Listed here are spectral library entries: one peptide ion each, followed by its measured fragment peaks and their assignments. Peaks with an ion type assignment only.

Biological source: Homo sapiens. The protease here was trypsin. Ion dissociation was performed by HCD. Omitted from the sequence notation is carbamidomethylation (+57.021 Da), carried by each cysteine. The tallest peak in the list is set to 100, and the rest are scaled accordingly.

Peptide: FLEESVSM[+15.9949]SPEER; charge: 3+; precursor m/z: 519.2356
[120.08, 74][imm(F)] [175.12, 16][y1] [217.06, 5][int. SM[+15.9949]-H2O] [233.16, 79][a2] [235.07, 13][int. SM[+15.9949]] [241.08, 5][int. EE-H2O] [243.13, 6][int. LE] [259.09, 8][int. EE] [261.16, 27][b2] [265.63, 22][y4++]
[300.14, 6][y5-H2O++] [304.16, 30][y2] [390.20, 11][b3] [433.20, 15][y3] [510.23, 7][y9-H2O++] [530.26, 100][y4] [599.28, 11][y5-H2O] [617.29, 96][y5] [687.34, 7][b6-H2O] [700.32, 13][y6-CH4SO]
[746.32, 6][y6-H2O] [764.32, 16][y6] [774.36, 9][b7-H2O] [787.36, 20][y7-CH4SO] [792.38, 5][b7] [833.35, 20][y7-H2O] [851.36, 34][y7]
Match confidence: 99%

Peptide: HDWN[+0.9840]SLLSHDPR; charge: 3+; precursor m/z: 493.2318
[110.07, 25][imm(H)] [159.09, 2][imm(W)] [173.13, 1][int. SL-CO] [175.12, 13][y1] [201.12, 1][int. SL] [225.10, 5][a2] [235.08, 2][b2-H2O] [253.09, 29][b2] [254.16, 3][y2-H2O] [255.14, 4][y2-NH3]
[262.63, 2][y4++] [272.17, 100][y2] [274.12, 2][int. DW-CO] [302.11, 1][int. DW] [306.15, 2][y5++] [322.11, 2][int. SHD-H2O] [340.12, 11][int. SHD] [421.16, 2][b3-H2O] [439.17, 3][b3] [453.21, 4][int. LSHD]
[524.26, 2][y4] [554.20, 4][b4] [594.76, 2][b10-H2O++] [603.76, 9][b10++] [611.29, 10][y5] [623.22, 6][b5-H2O] [641.23, 9][b5] [724.37, 5][y6] [736.30, 5][b6-H2O] [754.31, 8][b6]
[839.40, 1][a7] [867.40, 3][b7] [936.42, 3][b8-H2O] [954.43, 6][b8] [1039.52, 2][y9]
Match confidence: 99%